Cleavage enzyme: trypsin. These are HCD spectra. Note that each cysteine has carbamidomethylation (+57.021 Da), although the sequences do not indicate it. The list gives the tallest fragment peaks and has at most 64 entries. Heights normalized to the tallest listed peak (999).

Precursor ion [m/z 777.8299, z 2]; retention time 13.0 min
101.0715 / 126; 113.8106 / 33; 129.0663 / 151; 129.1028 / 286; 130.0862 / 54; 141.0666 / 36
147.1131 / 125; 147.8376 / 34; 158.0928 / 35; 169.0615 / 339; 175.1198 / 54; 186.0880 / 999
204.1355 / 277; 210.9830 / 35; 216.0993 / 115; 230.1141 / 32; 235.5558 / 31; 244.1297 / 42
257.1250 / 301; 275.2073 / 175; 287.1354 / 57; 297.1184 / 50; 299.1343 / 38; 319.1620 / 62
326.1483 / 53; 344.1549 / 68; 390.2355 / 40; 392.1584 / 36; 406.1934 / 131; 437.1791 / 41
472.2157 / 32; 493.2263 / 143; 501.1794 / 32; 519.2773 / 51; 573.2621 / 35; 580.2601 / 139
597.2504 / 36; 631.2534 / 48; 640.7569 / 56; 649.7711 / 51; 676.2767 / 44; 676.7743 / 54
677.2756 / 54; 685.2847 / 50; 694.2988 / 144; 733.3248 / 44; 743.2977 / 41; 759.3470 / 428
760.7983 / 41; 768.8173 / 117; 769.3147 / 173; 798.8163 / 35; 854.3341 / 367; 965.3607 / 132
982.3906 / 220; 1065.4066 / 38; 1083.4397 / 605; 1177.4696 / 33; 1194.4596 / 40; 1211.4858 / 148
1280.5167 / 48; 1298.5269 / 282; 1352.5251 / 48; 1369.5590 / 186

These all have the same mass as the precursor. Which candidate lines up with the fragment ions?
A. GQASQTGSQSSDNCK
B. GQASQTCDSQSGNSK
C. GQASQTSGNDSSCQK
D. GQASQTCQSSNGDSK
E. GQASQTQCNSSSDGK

Answer E: GQASQTQCNSSSDGK. Looking at matched b and y ions, we get 13 for A, 13 for B, 13 for C, 15 for D and 20 for E.

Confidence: 99%
Identified fragments: imm. Q (101.0715), y1-H2O (129.1028), y1-NH3 (130.0862), y1 (147.1131), a2 (158.0928), b2-NH3 (169.0615), b2 (186.0880), y2 (204.1355), internal SQ (216.0993), internal QT (230.1141), b3 (257.1250), internal QAS (287.1354), y3 (319.1620), b4-H2O (326.1483), b4 (344.1549), y4 (406.1934), b5 (472.2157), y5 (493.2263), b6 (573.2621), y6 (580.2601), y11-H2O²⁺ (597.2504), y12-H2O²⁺ (640.7569), y12²⁺ (649.7711), y13-NH3²⁺ (676.7743), y7-NH3 (677.2756), y13²⁺ (685.2847), y7 (694.2988), precursor-H2O²⁺ (768.8173), precursor-NH3²⁺ (769.3147), y8 (854.3341), y9-NH3 (965.3607), y9 (982.3906), y10 (1083.4397), y11-NH3 (1194.4596), y11 (1211.4858), y12-H2O (1280.5167), y12 (1298.5269), y13-NH3 (1352.5251), y13 (1369.5590)